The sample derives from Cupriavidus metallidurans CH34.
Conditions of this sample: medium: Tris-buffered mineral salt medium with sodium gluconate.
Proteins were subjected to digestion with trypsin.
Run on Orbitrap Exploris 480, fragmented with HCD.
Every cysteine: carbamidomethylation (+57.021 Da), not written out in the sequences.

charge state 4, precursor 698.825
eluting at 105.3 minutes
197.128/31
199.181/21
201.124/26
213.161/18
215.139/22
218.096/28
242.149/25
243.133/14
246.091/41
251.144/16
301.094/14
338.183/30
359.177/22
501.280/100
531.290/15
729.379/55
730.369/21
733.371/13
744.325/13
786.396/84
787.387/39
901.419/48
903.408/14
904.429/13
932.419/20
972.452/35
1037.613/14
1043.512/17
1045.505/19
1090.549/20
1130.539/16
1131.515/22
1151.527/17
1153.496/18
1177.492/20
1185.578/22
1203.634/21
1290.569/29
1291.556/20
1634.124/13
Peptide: NMITGAAQM[Oxidation]DGAILVCSAADGPMPQTR
Confidence in the match: 0.90
Calculated monoisotopic mass: 2791.2761 Da; Backbone bonds with an ion: 12 of 26; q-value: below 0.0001; Protein match: Elongation factor Tu (tuf1, Q1LI13); Location: 91-117
Marked peaks:
- 501.280: y4
- 786.396: y7
- 729.379: y6
- 901.419: y8
- 246.091: b2
- 787.387: b8
- 972.452: y9
- 197.128: internal IT-H2O
- 1290.569: b13
- 218.096: a2
- 242.149: internal GAI
- 359.177: b3
- 215.139: internal IT
- 1177.492: b12
- 213.161: internal LV
- 1043.512: y10
- 251.144: y4^2
- 1130.539: y11